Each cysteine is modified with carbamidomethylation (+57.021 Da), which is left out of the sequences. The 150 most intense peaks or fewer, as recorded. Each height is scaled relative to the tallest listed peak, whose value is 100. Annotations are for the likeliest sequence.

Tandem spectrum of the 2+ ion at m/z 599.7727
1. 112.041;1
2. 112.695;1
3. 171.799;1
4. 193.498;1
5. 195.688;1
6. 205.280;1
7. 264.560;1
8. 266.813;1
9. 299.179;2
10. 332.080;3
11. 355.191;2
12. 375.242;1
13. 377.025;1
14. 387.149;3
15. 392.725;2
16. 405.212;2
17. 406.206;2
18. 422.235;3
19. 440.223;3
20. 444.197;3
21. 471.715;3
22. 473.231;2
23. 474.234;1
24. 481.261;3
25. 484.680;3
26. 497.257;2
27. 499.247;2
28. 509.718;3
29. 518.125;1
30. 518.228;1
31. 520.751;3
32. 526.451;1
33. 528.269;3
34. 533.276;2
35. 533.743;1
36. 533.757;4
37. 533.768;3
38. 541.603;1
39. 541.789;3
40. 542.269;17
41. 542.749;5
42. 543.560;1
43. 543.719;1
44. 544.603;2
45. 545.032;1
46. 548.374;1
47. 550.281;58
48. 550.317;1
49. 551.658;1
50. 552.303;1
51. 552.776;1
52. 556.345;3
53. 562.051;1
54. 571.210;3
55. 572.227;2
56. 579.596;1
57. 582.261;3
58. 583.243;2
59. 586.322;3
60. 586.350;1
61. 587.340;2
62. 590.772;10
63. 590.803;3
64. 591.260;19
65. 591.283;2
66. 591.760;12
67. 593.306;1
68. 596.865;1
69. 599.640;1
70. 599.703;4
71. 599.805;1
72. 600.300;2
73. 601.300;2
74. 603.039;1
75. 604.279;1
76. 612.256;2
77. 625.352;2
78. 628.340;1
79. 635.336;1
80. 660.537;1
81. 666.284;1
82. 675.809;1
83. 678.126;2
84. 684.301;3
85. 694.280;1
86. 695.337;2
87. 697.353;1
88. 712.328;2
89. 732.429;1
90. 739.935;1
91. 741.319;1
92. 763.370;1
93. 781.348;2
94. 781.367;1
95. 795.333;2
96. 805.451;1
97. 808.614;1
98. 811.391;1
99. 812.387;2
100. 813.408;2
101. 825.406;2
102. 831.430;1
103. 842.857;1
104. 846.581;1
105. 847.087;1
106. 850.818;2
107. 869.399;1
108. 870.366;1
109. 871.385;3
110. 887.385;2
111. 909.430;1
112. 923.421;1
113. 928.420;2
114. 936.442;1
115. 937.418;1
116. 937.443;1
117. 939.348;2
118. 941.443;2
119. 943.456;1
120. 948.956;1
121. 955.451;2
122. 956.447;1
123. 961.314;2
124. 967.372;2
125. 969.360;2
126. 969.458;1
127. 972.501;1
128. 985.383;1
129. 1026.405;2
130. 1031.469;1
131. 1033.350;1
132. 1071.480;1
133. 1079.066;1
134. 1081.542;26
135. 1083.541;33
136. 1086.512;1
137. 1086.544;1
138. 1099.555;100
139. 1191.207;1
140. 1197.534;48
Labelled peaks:
mz,ion
571.210,y4
684.301,y5
812.387,y6
941.443,y7
387.149,b3
628.340,b5
795.333,b6
473.231,y4-H3PO4
586.322,y5-H3PO4
666.284,y5-H2O
923.421,y7-H2O
422.235,y7-H3PO4^2
972.501,y8-H3PO4
697.353,b6-H3PO4
825.406,b7-H3PO4
590.772,p-H2O^2
591.260,p-NH3^2
474.234,y4-H3PO4+i
591.760,p-NH3^2+i
Matches:
#1 QEEKLS[+79.9663]QEK: 90%
Modifications: phosphorylation on S6 | Formula: C46H80N13O22P | Explained intensity: 14% | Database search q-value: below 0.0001 | Source protein: AP-4 complex subunit epsilon-1 (AP4E1, Q9UPM8) | Organism: Homo sapiens | Residues the ladder does not order: Q1-E2, Q7-K9

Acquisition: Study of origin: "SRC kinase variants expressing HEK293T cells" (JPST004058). Sample organism: Homo sapiens. Conditions of this sample: strain: HEK293T; material: cell lysate; extract: TiO2 phosphopeptide enrichment. Cleaved with trypsin.